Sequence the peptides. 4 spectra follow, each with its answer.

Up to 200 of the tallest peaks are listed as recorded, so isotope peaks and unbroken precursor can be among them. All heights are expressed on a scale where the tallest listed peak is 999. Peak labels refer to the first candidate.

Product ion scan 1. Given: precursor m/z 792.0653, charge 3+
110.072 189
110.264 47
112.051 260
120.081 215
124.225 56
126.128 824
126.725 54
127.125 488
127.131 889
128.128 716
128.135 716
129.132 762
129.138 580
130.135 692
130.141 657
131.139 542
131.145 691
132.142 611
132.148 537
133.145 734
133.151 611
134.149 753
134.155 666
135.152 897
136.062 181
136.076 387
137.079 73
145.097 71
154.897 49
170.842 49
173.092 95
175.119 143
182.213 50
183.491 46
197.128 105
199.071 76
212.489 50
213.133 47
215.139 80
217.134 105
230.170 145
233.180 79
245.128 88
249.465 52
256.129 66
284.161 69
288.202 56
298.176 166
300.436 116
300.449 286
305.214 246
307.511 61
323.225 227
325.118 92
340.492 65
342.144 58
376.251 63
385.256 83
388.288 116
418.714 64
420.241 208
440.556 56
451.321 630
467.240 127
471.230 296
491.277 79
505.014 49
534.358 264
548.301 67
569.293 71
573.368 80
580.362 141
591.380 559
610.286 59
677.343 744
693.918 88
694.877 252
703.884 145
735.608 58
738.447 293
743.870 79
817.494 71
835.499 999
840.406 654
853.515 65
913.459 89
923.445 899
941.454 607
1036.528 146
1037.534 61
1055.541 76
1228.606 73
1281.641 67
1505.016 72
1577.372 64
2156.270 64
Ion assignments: 451.32 = y1 +K[TMTpro], 418.71 = y4(2+) +FGT[Phospho], 467.24 = y5(2+) +P, 420.24 = b1 +[TMTpro]-D, 491.28 = b2 +A, 548.30 = b3 +G, 677.34 = b4 +E, 840.41 = b5 +Y, 941.45 = b6 +T, 534.36 = y2-H3PO4, 591.38 = y3-H3PO4, 738.45 = y4-H3PO4, 835.50 = y5-H3PO4, 923.45 = b6-H2O, 1036.53 = b7-H2O, 913.46 = a6, 145.10 = internal TA-CO, 173.09 = internal TA, 197.13 = internal TI-H2O, 215.14 = internal TI, 217.13 = internal PF-CO, 245.13 = internal PF, 120.08 = immonium F, 136.08 = immonium Y, 305.21 = tag ion, 126.13 = reporter, 127.13 = reporter, 127.13 = reporter, 128.13 = reporter, 128.14 = reporter, 129.13 = reporter, 129.14 = reporter, 130.14 = reporter, 130.14 = reporter, 131.14 = reporter, 131.15 = reporter, 132.14 = reporter, 132.15 = reporter, 133.15 = reporter, 133.15 = reporter, 134.15 = reporter, 134.16 = reporter, 135.15 = reporter, 137.08 = immonium Y isotope, 1037.53 = b7-H2O isotope
Proposed peptide: [TMTpro]-DAGEYTITATNPFGT[Phospho]K[TMTpro] (99%)
PTMs: a TMTpro tag on the N-terminus, phosphorylation on T15 and a TMTpro tag on K16; Molecular formula: C90[13C]14H163N20[15N]4O36P; Error: -0.4 ppm; Matched intensity: 80%; Bonds covered: 9 of 15; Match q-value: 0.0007; Taxon: Homo sapiens; Order not shown by the fragments: I7-N11, F13-T15

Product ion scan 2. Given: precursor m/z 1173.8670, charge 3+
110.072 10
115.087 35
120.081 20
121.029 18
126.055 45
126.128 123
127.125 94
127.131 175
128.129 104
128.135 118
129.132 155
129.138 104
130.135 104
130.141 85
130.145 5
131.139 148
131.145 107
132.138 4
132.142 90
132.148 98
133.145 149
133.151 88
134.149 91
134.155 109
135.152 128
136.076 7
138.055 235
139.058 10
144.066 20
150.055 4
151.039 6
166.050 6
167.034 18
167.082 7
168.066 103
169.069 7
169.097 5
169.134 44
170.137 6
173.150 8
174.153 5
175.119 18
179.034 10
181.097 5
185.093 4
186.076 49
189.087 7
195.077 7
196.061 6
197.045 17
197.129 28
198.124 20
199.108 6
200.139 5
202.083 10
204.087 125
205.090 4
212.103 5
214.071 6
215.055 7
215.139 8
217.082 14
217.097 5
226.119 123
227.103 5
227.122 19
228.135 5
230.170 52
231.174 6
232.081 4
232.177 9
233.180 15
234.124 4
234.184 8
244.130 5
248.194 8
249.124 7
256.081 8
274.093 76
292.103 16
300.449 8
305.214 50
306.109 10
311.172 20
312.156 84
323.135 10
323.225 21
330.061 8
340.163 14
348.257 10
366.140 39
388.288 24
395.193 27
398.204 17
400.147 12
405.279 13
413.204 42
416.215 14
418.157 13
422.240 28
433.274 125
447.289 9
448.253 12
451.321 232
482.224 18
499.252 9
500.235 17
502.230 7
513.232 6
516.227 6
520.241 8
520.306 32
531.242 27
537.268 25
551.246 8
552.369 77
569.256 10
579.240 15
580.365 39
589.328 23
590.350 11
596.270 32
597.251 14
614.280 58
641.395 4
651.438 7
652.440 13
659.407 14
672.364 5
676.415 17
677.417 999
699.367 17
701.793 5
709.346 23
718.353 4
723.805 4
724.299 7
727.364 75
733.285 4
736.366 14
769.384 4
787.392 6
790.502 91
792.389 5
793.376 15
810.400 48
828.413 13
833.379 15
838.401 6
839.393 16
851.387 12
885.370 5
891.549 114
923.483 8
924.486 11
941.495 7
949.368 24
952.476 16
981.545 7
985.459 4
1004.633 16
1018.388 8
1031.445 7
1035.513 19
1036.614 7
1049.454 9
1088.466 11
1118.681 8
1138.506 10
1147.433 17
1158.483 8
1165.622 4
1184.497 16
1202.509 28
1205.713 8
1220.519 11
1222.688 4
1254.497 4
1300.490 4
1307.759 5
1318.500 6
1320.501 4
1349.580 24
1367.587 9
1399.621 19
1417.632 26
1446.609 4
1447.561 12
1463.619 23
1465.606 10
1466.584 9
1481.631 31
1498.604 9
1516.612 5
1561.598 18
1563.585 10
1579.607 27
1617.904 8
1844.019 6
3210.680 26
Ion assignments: 451.32 = y1 +K[TMTpro], 580.37 = y2 +E, 677.42 = y3 +P, 790.50 = y4 +I, 891.55 = y5 +T, 1004.63 = y6 +I, 1118.68 = y7 +N, 1205.71 = y8 +S, 1617.90 = y12, 433.27 = b1 +[TMTpro]-Q, 520.31 = b2 +S, 949.37 = b5 +S[Phospho]M[Oxidation]D, 659.41 = y3-H2O, 589.33 = b3-H3PO4, 736.37 = b4-H3PO4, 851.39 = b5-H3PO4, 885.37 = b5-CH4SO, 1018.39 = b6-H3PO4, 1147.43 = b7-H3PO4, 1318.50 = b9-H3PO4, 1579.61 = b11-H3PO4, 405.28 = a1, 169.13 = internal PV-CO, 189.09 = internal TS, 197.13 = internal PV, 198.12 = internal PQ-CO, 199.11 = internal PE-CO, 200.14 = internal NI-CO, 202.08 = internal SN, 212.10 = internal NP, 215.14 = internal IT, 217.08 = internal DT, 226.12 = internal PQ, 227.10 = internal PE, 228.14 = internal NI, 312.16 = internal PVD, 340.16 = internal NPQ, 413.20 = internal PVDT, 416.22 = internal TSNI, 418.16 = internal DTSN, 422.24 = internal PQPV, 500.24 = internal PVDTS, 537.27 = internal PQPVD, 614.28 = internal PVDTSN, 120.08 = immonium F, 305.21 = tag ion, 126.13 = reporter, 127.13 = reporter, 127.13 = reporter, 128.13 = reporter, 128.14 = reporter, 129.13 = reporter, 129.14 = reporter, 130.14 = reporter, 130.14 = reporter, 130.15 = reporter, 131.14 = reporter, 131.15 = reporter, 132.14 = reporter, 132.14 = reporter, 132.15 = reporter, 133.15 = reporter, 133.15 = reporter, 134.15 = reporter, 134.16 = reporter, 135.15 = reporter, 170.14 = internal PV-CO isotope, 227.12 = internal PQ isotope
Proposed peptide: [TMTpro]-QSS[Phospho]M[Oxidation]DS[Phospho]EGNFNPQPVDTSNITIPEK[TMTpro] (90%)
PTMs: a TMTpro tag on the N-terminus, phosphorylation on S3, oxidation on M4, phosphorylation on S6 and a TMTpro tag on K25; Molecular formula: C130[13C]14H231N33[15N]4O58P2S; Error: -0.5 ppm; Matched intensity: 67%; Bonds covered: 12 of 24; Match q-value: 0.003; Taxon: Homo sapiens; Order not shown by the fragments: S3-D5, S6-Q13, P14-T17

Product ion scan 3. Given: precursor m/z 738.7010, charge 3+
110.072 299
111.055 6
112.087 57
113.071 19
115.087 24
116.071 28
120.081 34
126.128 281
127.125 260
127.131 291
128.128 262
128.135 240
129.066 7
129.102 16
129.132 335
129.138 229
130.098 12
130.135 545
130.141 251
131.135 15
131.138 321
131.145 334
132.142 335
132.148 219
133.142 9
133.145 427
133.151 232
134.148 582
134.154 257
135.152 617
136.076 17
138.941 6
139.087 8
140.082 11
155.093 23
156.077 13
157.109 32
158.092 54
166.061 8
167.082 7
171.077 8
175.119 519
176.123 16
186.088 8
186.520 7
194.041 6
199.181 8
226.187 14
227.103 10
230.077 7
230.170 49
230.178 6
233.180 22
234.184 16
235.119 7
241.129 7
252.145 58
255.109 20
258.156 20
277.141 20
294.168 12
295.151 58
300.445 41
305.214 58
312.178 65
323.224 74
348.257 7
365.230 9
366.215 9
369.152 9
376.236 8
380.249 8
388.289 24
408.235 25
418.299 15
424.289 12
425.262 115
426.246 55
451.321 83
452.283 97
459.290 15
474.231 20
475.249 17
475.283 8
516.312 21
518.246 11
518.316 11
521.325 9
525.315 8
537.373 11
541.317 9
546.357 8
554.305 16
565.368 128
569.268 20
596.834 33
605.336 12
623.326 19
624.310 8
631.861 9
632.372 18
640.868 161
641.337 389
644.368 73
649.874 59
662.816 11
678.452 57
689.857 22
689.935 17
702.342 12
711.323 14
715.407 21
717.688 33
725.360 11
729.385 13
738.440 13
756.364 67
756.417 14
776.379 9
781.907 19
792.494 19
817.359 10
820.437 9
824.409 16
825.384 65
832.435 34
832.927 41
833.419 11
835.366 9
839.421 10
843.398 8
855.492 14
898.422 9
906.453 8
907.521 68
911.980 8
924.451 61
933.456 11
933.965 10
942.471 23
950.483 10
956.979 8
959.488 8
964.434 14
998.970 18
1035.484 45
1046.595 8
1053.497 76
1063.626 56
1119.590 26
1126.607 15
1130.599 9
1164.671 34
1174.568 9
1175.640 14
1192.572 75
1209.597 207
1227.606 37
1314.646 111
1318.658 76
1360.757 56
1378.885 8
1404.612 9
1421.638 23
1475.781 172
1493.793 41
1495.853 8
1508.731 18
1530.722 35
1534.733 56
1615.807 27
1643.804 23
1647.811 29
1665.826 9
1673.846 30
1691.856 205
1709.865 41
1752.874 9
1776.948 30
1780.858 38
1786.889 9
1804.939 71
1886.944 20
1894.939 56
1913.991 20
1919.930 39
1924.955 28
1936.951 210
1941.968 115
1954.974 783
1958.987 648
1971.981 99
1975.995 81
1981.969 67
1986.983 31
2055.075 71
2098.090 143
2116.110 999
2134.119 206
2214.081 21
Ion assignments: 175.12 = y1 +R, 312.18 = y2 +H, 425.26 = y3 +I, 554.31 = y4 +E, 641.34 = y5 +S, 756.36 = y6 +D, 452.28 = b1 +[TMTpro]-F, 565.37 = b2 +I, 678.45 = b3 +I, 792.49 = b4 +N, 907.52 = b5 +D, 1063.63 = b6 +R, 596.83 = b7(2+) +E, 157.11 = y1-H2O, 158.09 = y1-NH3, 294.17 = y2-H2O, 295.15 = y2-NH3, 408.24 = y3-NH3, 623.33 = y5-H2O, 624.31 = y5-NH3, 924.45 = y8-H3PO4, 1053.50 = y9-H3PO4, 1209.60 = y10-H3PO4, 662.82 = y11-H3PO4(2+), 776.38 = y13-H3PO4(2+), 832.93 = y14-H3PO4(2+), 1046.60 = b6-NH3, 1175.64 = b7-NH3, 1360.76 = b9-H3PO4, 1475.78 = b10-H3PO4, 781.91 = b11-H3PO4(2+), 1691.86 = b12-H3PO4, 1804.94 = b13-H3PO4, 424.29 = a1, 537.37 = a2, 2214.08 = parent, 110.07 = immonium H, 112.09 = immonium R-NH3, 120.08 = immonium F, 305.21 = tag ion, 126.13 = reporter, 127.13 = reporter, 127.13 = reporter, 128.13 = reporter, 128.14 = reporter, 129.13 = reporter, 129.14 = reporter, 130.14 = reporter, 130.14 = reporter, 131.14 = reporter, 131.14 = reporter, 131.15 = reporter, 132.14 = reporter, 132.15 = reporter, 133.14 = reporter, 133.15 = reporter, 133.15 = reporter, 134.15 = reporter, 134.15 = reporter, 135.15 = reporter, 176.12 = y1 isotope
Proposed peptide: [TMTpro]-FIINDREVS[Phospho]DSEIHR (99%)
PTMs: a TMTpro tag on the N-terminus and phosphorylation on S9; Molecular formula: C86[13C]7H150N25[15N]2O33P; Error: +0.4 ppm; Matched intensity: 60%; Bonds covered: 13 of 14; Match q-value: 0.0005; Taxon: Homo sapiens; Order not shown by the fragments: V8-S9

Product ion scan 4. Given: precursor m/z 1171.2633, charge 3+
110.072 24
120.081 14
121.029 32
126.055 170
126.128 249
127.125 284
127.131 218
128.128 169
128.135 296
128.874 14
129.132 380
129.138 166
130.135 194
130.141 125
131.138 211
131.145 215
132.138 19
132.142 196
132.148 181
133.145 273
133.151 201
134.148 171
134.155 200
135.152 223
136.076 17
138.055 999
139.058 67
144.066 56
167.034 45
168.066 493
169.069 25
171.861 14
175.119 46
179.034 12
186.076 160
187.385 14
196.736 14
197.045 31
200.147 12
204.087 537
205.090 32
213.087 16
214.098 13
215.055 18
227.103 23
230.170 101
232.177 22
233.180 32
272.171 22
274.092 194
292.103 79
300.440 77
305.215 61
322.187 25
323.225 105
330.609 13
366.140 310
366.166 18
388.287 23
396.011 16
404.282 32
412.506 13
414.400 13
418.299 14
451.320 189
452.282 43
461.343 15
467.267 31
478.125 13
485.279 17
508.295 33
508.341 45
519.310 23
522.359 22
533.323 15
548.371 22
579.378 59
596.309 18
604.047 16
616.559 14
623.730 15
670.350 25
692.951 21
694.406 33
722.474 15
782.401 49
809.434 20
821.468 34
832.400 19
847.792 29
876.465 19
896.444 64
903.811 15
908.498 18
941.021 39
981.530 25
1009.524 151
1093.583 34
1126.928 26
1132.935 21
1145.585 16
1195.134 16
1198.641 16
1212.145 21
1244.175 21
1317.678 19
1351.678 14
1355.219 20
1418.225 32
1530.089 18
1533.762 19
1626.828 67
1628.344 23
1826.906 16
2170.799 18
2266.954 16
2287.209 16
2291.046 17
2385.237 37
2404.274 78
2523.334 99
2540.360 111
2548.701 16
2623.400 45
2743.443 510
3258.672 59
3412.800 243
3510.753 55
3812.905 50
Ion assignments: 451.32 = y1 +K[TMTpro], 508.34 = y2 +G, 579.38 = y3 +A, 694.41 = y4 +D, 809.43 = y5 +D, 908.50 = y6 +V, 1093.58 = y8 +GQ, 1351.68 = y10 +EE, 452.28 = b1 +[TMTpro]-F, 782.40 = b5, 896.44 = b6 +N, 1009.52 = b7 +I, 941.02 = b12(2+), 1145.59 = b15(2+) +S[Phospho]LE, 1533.76 = y12-H3PO4, 1418.23 = b21-H3PO4(2+), 981.53 = a7, 120.08 = immonium F, 305.22 = tag ion, 126.13 = reporter, 127.13 = reporter, 127.13 = reporter, 128.13 = reporter, 128.14 = reporter, 129.13 = reporter, 129.14 = reporter, 130.14 = reporter, 130.14 = reporter, 131.14 = reporter, 131.15 = reporter, 132.14 = reporter, 132.14 = reporter, 132.15 = reporter, 133.15 = reporter, 133.15 = reporter, 134.15 = reporter, 134.16 = reporter, 135.15 = reporter
Proposed peptide: [TMTpro]-FGSADNIPNLK[TMTpro]DS[Phospho]LEEGQVDDAGK[TMTpro] (90%)
PTMs: a TMTpro tag on the N-terminus, a TMTpro tag on K11, phosphorylation on S13 and a TMTpro tag on K24; Molecular formula: C130[13C]21H243N32[15N]6O54P; Error: -0.6 ppm; Matched intensity: 45%; Bonds covered: 14 of 23; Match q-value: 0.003; Taxon: Homo sapiens; Order not shown by the fragments: G2-D5, P8-D12, S13-L14, G17-Q18

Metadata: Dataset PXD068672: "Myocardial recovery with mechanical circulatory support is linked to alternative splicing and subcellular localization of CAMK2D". This sample is of Homo sapiens origin. The peptides come from proteins digested with trypsin. Measurements were performed with Q Exactive HF-X as the instrument. Multiply charged fragments may be listed at their singly charged m/z, since the data were charge-deconvoluted.